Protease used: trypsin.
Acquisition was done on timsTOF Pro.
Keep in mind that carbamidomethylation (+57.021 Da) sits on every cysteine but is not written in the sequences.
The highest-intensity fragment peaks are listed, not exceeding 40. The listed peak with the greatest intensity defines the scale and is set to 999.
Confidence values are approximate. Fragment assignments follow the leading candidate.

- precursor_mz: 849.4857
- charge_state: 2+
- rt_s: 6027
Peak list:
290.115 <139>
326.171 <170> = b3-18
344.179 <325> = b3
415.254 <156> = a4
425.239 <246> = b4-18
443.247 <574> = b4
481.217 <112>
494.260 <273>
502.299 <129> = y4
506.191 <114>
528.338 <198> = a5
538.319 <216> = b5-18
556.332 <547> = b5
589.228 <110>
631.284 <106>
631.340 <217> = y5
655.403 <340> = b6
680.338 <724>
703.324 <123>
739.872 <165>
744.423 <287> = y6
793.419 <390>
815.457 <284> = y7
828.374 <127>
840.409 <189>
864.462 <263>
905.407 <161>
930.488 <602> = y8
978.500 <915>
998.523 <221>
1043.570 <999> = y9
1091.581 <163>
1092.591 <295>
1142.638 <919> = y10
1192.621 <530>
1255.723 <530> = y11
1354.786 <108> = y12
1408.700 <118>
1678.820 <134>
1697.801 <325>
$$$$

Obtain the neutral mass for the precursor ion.
1696.957 Da, i.e. (m/z − 1.00728) × 2.

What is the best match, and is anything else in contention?
ETIVIVIDAIEDVIR [99%]
Looks chimeric with: MASSETINAIWAEFK (2+), giving b3 290.115, y4 494.260, b5 506.191, y5 680.338, y6 793.419, y7 864.462, y8 978.500, y9 1091.581, y12 1408.700